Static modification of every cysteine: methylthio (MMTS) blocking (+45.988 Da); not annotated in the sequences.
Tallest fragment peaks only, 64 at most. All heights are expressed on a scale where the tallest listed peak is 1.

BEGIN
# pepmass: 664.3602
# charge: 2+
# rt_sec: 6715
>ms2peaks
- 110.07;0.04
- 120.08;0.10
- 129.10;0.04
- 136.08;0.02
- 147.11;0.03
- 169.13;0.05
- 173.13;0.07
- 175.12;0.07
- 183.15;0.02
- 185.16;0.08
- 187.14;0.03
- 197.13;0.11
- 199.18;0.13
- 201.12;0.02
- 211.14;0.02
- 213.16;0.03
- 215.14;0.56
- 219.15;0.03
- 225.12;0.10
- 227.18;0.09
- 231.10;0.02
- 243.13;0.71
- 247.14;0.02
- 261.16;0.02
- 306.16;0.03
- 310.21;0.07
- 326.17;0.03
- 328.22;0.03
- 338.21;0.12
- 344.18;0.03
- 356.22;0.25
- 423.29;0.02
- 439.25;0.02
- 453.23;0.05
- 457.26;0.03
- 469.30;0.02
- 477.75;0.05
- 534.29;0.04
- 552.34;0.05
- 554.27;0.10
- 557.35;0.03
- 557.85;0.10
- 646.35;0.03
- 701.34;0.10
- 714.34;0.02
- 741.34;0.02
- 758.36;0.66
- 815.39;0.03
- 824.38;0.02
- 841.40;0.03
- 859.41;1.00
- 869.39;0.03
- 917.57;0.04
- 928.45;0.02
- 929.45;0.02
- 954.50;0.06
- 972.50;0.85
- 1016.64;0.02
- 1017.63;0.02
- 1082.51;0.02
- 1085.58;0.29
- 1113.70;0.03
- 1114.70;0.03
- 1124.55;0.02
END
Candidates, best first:
* ELILTGFTFMR 99%
Molecular formula: C62H98N14O16S | Error: +4.0 ppm | Backbone bonds with an ion: 9 of 10 | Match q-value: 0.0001 | Taxon: Rattus norvegicus | Precursor neutral mass: 1326.706 Da | Order not shown by the fragments: E1-L2
Labelled peaks:
175.12,y1
306.16,y2
453.23,y3
554.27,y4
701.34,y5
758.36,y6
859.41,y7
972.50,y8
1085.58,y9
243.13,b2
356.22,b3
469.30,b4
741.34,y6-NH3
841.40,y7-H2O
477.75,y8-H2O^2+
534.29,y9-H2O^2+
225.12,b2-H2O
338.21,b3-H2O
552.34,b5-H2O
215.14,a2
328.22,a3
199.18,internal-LI-CO
227.18,internal-LI
120.08,immonium F

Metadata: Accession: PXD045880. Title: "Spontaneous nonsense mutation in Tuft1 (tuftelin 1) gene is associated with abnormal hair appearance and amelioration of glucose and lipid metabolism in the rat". Material from Rattus norvegicus was analysed. The sample: strain: BXH6 recombinant inbred; material: liver; genotype: Tuft1 nonsense mutant. Proteolysis: trypsin. MS/MS on Orbitrap Exploris 480, fragmentation by HCD.